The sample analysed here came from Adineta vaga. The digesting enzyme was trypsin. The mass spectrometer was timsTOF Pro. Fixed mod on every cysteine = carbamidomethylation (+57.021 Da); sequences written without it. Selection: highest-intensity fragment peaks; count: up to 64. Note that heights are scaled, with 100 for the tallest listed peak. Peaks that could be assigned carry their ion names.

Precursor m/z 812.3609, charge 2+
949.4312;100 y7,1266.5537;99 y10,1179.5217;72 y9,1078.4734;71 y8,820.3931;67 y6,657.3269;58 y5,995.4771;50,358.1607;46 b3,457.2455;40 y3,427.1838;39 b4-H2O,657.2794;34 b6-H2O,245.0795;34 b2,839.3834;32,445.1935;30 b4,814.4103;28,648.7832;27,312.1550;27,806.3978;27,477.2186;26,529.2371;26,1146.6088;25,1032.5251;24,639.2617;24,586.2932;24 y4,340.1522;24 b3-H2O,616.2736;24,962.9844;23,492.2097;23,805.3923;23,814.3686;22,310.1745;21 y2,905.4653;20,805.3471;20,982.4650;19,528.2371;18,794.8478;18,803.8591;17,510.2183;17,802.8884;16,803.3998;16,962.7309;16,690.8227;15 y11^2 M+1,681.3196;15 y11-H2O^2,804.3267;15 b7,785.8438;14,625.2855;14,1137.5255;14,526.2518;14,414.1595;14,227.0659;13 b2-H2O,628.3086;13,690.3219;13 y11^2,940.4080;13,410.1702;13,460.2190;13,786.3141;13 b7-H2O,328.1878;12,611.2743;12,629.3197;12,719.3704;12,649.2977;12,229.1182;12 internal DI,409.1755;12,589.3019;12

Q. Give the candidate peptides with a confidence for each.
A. EDISTEEYAEFYK
ID confidence: secure, 99%

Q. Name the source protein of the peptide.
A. Hsp82 (B3G402), residues 296 to 308 (shared; other genes: 15).

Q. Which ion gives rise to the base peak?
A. You are looking at y7 at m/z 949.4312, which corresponds to the last 7 residues (EYAEFYK), charge 1+.

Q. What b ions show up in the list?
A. b2, b3, b4 and b7.